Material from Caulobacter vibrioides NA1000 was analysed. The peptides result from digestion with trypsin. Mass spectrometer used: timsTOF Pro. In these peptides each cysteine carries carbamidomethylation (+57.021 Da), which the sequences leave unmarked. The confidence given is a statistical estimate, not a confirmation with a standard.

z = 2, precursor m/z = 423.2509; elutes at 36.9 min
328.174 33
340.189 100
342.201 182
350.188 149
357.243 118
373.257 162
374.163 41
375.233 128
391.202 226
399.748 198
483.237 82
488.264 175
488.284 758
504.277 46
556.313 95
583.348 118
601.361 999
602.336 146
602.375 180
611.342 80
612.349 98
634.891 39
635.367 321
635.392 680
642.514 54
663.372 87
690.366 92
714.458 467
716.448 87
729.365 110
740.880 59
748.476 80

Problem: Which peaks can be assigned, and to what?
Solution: 373.257 -> y3, 488.284 -> y4, 601.361 -> y5, 714.458 -> y6, 583.348 -> y5-H2O, 342.201 -> internal LLD

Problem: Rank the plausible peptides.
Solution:
1. MLLDVVR, 0.98

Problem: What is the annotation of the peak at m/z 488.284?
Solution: m/z: 488.284 | Ion: y4 | Description: the last 4 residues (DVVR), charge 1+

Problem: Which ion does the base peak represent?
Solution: mz=601.361; ion=y5; description=the last 5 residues (LDVVR), charge 1+